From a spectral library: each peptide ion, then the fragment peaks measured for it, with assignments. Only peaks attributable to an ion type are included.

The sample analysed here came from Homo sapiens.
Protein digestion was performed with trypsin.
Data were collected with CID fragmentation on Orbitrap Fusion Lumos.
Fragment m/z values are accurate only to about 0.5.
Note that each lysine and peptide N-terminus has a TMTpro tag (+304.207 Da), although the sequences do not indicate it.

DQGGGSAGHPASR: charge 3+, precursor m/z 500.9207
312.51	81	y(6)++
331.65	169	b(4)++
391.69	80	y(8)++
394.68	214	b(6)-H2O++
420.14	264	b(1) or y(9)++
430.03	999	y(4)
430.93	211	y(4) M+1
494.79	713	p-H2O+++
536.24	523	b(9)++
541.14	100	y(12)++
567.19	147	y(5)
624.16	274	y(6)
662.15	81	b(4)
695.20	138	y(7)
719.21	106	b(5)
Match probability: 0.99

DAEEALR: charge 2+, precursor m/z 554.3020
358.94	172	y(3)
420.11	259	b(1)
487.98	344	y(4)
545.04	999	p-H2O++
620.14	232	b(3)
688.16	354	y(6)
749.34	288	b(4)
820.24	169	b(5)
Match probability: 0.85

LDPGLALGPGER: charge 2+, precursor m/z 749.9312
418.08	45	b(1)
533.14	708	b(2)
534.01	41	b(2) M+1
699.31	28	y(7)
740.82	104	p-H2O++
871.42	26	b(6)
966.41	999	y(10)
967.35	43	y(10) M+1
984.43	32	b(7)
1081.38	64	y(11)
1324.65	33	b(11)
Match probability: 0.98